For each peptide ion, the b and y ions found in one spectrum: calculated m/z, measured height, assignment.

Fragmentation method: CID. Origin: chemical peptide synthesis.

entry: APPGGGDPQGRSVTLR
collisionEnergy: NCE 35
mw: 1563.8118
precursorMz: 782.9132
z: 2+
mzs: [266.150, 288.203, 323.171, 380.193, 389.251, 437.214, 458.770, 488.319, 507.296, 539.257, 552.241, 575.351, 593.320, 621.831, 639.315, 649.294, 650.342, 695.857, 698.868, 731.452, 747.395, 777.353, 788.474, 834.374, 916.532, 990.475, 1013.585, 1077.507, 1128.612, 1176.576, 1185.633, 1242.655, 1277.623, 1299.676, 1390.707, 1396.729]
intensities: [29, 83, 45, 83, 97, 152, 30, 164, 9999, 91, 1946, 319, 45, 151, 62, 89, 202, 87, 1714, 85, 643, 23, 39, 63, 30, 137, 4323, 81, 24, 71, 15, 18, 57, 298, 416, 82]
label: ["b3", "y2", "b4", "b5", "y3", "b6", "y8++", "y4", "y9++", "b12++", "b7", "y5", "y11++", "y12++", "b14++", "b8", "y13++", "b15++", "y14++", "y6", "y15++", "b9", "y7", "b10", "y8", "b11", "y9", "b12", "y10", "b13", "y11", "y12", "b14", "y13", "b15", "y14"]

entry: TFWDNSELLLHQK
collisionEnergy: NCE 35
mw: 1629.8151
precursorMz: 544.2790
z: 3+
mzs: [249.123, 263.161, 275.171, 319.703, 376.245, 412.230, 435.203, 440.766, 484.282, 525.314, 541.304, 550.230, 598.817, 638.398, 678.833, 691.857, 751.482, 765.391, 880.347, 880.525, 967.557, 993.431, 1081.600, 1106.515, 1219.599, 1356.658]
intensities: [574, 7, 30, 6, 18, 31, 40, 9, 11, 55, 2, 1, 481, 36, 30, 9999, 20, 191, 13, 13, 5, 12, 1, 2, 2, 1]
label: ["b2", "y4++", "y2", "y5++", "y6++", "y3", "b3", "y7++", "y8++", "y4", "y9++", "b4", "y10++", "y5", "b11++", "y11++", "y6", "y12++", "b7", "y7", "y8", "b8", "y9", "b9", "b10", "b11"]

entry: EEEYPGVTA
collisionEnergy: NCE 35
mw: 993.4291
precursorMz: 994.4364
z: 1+
mzs: [347.193, 388.135, 444.245, 551.198, 607.309, 648.251, 705.273, 736.351, 804.341, 865.394, 905.389]
intensities: [36, 25, 8202, 214, 1307, 147, 243, 343, 9999, 21, 3791]
label: ["y4", "b3", "y5", "b4", "y6", "b5", "b6", "y7", "b7", "y8", "b8"]

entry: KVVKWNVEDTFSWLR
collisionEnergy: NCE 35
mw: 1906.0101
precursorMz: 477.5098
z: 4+
mzs: [152.450, 164.123, 175.119, 228.171, 237.645, 252.490, 281.161, 285.513, 288.203, 321.210, 327.239, 328.527, 354.695, 378.232, 400.552, 405.219, 427.766, 449.575, 455.334, 474.282, 478.586, 492.287, 527.254, 540.612, 549.801, 560.623, 561.314, 578.307, 593.646, 600.325, 641.413, 673.859, 708.383, 717.375, 755.456, 809.430, 810.414, 840.431, 854.525, 924.457, 983.567, 1053.500, 1098.594, 1152.568, 1199.642]
intensities: [11, 5, 801, 175, 401, 31, 3147, 26, 2258, 84, 318, 135, 848, 202, 949, 500, 217, 1778, 434, 21, 15, 312, 216, 1014, 1428, 142, 9999, 704, 581, 8954, 122, 8949, 980, 1467, 85, 19, 114, 31, 26, 1, 22, 14, 2, 1, 2]
label: ["b4+++", "b3++", "y1", "b2", "y3++", "b6+++", "y4++", "b7+++", "y2", "b5++", "b3", "b8+++", "y5++", "b6++", "b10+++", "y6++", "b7++", "b11+++", "b4", "y3", "b12+++", "b8++", "y8++", "b13+++", "b9++", "y13+++", "y4", "b14+++", "y14+++", "b10++", "b5", "b11++", "y5", "b12++", "b6", "y6", "b13++", "y13++", "b7", "y7", "b8", "y8", "b9", "y9", "b10"]

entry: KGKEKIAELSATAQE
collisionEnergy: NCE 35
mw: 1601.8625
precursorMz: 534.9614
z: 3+
mzs: [186.124, 222.134, 276.119, 286.182, 314.219, 342.724, 347.156, 378.242, 443.261, 448.204, 499.306, 519.241, 542.822, 571.356, 578.340, 580.812, 606.273, 628.864, 645.333, 664.383, 684.440, 709.380, 719.357, 728.412, 737.891, 755.477, 848.400, 884.520, 919.437, 997.604, 1084.636, 1155.673, 1327.758]
intensities: [3, 3, 450, 9, 24, 6, 169, 49, 717, 85, 354, 45, 156, 32, 536, 3, 81, 2350, 43, 4877, 53, 14, 906, 9999, 182, 16, 7, 11, 2, 13, 2, 3, 13]
label: ["b2", "b4++", "y2", "b5++", "b3", "b6++", "y3", "b7++", "b4", "y4", "b9++", "y5", "b10++", "b5", "b11++", "y11++", "y6", "b12++", "y12++", "b13++", "b6", "y13++", "y7", "b14++", "y14++", "b7", "y8", "b8", "y9", "b9", "b10", "b11", "b13"]

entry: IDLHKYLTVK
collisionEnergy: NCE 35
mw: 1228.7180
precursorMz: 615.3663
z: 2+
mzs: [229.118, 246.181, 304.182, 312.192, 342.202, 347.229, 376.239, 442.255, 444.769, 460.313, 479.261, 492.779, 501.311, 542.313, 558.824, 607.356, 623.376, 751.471, 770.420, 883.504, 888.530, 984.551, 1001.614, 1083.620, 1116.641]
intensities: [283, 274, 127, 137, 104, 519, 186, 123, 2217, 482, 1117, 843, 9999, 673, 1482, 5815, 1721, 3174, 346, 897, 1260, 384, 400, 1219, 57]
label: ["b2", "y2", "b5++", "y5++", "b3", "y3", "y6++", "b7++", "y7++", "y4", "b4", "b8++", "y8++", "b9++", "y9++", "b5", "y5", "y6", "b6", "b7", "y7", "b8", "y8", "b9", "y9"]

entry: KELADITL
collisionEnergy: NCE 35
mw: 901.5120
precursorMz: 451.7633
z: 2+
mzs: [132.102, 221.637, 233.150, 258.145, 279.150, 335.692, 346.234, 371.229, 386.216, 442.266, 461.261, 532.298, 557.293, 645.382, 670.377, 771.425, 774.424]
intensities: [1313, 2, 3383, 80, 25, 70, 1136, 995, 6435, 940, 549, 450, 1659, 198, 5366, 9999, 38]
label: ["y1", "b4++", "y2", "b2", "b5++", "b6++", "y3", "b3", "b7++", "b4", "y4", "y5", "b5", "y6", "b6", "b7", "y7"]